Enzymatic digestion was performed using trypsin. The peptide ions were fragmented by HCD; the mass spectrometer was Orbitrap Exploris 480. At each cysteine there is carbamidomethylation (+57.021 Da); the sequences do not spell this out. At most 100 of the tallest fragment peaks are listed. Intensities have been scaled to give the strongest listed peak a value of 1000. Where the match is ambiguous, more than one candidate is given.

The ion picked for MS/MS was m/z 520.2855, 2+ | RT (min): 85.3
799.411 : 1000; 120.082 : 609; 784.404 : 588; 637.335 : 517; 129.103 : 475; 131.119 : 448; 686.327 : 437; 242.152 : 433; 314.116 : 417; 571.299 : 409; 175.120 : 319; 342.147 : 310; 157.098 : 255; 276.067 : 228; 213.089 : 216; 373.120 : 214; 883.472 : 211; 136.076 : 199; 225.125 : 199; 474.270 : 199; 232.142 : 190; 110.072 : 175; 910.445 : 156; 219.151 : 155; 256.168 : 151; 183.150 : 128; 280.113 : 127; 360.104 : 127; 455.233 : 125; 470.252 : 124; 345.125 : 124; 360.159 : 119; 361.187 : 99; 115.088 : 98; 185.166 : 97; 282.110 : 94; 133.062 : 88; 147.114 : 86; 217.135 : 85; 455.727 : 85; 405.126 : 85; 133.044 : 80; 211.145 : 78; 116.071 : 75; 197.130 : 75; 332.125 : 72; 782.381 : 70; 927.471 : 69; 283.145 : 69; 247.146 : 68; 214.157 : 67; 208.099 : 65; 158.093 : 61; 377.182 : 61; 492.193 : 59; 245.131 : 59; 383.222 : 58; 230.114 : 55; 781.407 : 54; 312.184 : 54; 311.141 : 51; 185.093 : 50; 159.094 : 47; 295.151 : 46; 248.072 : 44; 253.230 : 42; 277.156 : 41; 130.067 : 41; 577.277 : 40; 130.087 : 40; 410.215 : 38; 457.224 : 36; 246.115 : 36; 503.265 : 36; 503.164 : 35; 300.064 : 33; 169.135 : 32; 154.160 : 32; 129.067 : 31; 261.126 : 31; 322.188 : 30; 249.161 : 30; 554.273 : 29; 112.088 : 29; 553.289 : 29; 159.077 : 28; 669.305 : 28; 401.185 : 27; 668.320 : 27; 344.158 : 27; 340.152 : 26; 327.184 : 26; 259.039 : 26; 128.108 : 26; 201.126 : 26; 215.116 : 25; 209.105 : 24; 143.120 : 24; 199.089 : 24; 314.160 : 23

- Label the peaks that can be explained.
  y(1)+ +R: 175.120
y(2)+ +G: 232.142
y(3)+ +E: 361.187
y(4)+ +L: 474.270
y(5)+ +Y: 637.335
y(6)+ +F: 784.404
y(7)+ +V: 883.472
b(2)+ +GV: 157.098
b(3)+ +V: 256.168
y(1)-NH3+: 158.093
y(2)-NH3+: 215.116
y(3)-NH3+: 344.158
a(2)+: 129.103
immonium R-NH3: 112.088
immonium F: 120.082
immonium Y: 136.076

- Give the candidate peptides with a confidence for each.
    GVVFYLEGR, probability 0.99

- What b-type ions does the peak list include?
  b2 and b3.